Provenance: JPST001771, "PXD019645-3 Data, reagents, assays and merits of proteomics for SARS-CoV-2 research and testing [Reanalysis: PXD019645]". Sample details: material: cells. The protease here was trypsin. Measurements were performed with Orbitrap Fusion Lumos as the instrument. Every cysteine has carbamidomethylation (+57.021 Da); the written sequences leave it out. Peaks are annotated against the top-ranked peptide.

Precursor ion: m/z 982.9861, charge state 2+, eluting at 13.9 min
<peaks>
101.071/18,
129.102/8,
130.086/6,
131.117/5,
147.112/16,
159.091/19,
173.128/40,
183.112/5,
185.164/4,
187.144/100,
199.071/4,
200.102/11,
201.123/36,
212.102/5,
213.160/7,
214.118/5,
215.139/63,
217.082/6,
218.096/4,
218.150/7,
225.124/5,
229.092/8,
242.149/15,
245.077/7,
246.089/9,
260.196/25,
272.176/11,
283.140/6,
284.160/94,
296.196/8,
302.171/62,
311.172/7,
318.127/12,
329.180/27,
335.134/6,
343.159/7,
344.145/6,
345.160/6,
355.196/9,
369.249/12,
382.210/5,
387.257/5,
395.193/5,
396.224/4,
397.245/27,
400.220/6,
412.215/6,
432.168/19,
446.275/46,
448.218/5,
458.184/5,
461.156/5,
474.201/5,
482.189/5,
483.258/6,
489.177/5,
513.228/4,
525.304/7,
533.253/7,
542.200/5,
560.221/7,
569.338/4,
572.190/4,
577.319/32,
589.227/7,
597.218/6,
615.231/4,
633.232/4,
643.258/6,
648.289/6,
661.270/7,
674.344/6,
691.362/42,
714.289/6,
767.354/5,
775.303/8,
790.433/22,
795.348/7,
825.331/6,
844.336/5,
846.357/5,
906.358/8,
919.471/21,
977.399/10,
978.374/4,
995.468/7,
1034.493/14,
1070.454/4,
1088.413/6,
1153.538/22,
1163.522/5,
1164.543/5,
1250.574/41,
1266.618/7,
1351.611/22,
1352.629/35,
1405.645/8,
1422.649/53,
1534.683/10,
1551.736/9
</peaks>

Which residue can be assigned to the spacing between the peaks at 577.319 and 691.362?
Observed difference: 114.043. Matching residue: asparagine (N). Residue mass: 114.043.

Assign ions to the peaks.
y1 147.11, y2 260.20, y3 446.28, y4 577.32, y5 691.36, y6 790.43, y7 919.47, y8 1034.49, y9 1163.52, y10 1250.57, y11 1351.61, y12 1422.65, b2 215.14, b3 302.17, y1-H2O 129.10, y1-NH3 130.09, y5-NH3 674.34, y12-NH3 1405.65, y13-NH3^2+ 767.35, b3-H2O 284.16, b4-H2O 397.25, b5-H2O 525.30, a2 187.14, LS-CO internal 173.13, LS-H2O internal 183.11, SE-H2O internal 199.07, QA internal 200.10, LS internal 201.12, VN internal 214.12, SE internal 217.08, NM-CO internal 218.10, LQ internal 242.15, ED internal 245.08, NM internal 246.09, SLQ-H2O internal 311.17, MW internal 318.13, SLQ internal 329.18, EVN internal 343.16, DEV internal 344.15, VNM internal 345.16, SLQA internal 400.22, NMW internal 432.17, DEVN internal 458.18, EVNM internal 474.20, immonium Q 101.07, immonium W 159.09

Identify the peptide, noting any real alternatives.
1. TLSLQATSEDEVNMWIK | 99%

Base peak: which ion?
The peak at m/z 187.144 is assigned to a2, which represents the first 2 residues (TL), charge 1+, minus CO.